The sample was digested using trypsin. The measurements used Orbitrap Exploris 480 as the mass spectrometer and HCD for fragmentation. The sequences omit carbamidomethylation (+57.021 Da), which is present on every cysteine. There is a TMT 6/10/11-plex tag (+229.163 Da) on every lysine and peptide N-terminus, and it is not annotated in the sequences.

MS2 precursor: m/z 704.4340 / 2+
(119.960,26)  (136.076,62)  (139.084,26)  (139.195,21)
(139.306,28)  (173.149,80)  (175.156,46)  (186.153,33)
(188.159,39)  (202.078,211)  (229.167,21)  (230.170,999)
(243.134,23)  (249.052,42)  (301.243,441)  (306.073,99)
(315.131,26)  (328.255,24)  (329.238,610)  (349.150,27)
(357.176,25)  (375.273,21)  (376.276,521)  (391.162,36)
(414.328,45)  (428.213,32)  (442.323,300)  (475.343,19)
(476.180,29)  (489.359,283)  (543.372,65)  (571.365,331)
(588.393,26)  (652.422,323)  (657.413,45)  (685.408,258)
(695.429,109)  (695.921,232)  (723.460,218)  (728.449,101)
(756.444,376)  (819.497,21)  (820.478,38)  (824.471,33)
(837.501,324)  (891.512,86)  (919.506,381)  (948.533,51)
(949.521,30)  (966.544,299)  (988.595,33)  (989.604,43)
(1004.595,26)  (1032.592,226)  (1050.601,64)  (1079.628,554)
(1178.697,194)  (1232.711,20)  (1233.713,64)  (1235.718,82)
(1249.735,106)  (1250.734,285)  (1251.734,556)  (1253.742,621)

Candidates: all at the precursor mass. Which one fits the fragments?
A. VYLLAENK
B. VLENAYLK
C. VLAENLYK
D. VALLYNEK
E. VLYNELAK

Select B (VLENAYLK).

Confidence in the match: secure, 99%
Labelled peaks: 136.076 immonium Y | 230.170 whole tag | 243.134 int LE | 301.243 a1 | 315.131 int ENA | 329.238 b1 | 349.150 int NAY | 357.176 int LEN | 376.276 y1 | 414.328 a2 | 428.213 int LENA | 442.323 b2 | 489.359 y2 | 543.372 a3 | 571.365 b3 | 652.422 y3 | 657.413 a4 | 685.408 b4 | 695.429 precursor-18^2+ | 695.921 precursor-17^2+ | 723.460 y4 | 728.449 a5 | 756.444 b5 | 820.478 y5-17 | 837.501 y5 | 891.512 a6 | 919.506 b6 | 948.533 y6-18 | 949.521 y6-17 | 966.544 y6 | 1004.595 a7 | 1032.592 b7 | 1079.628 y7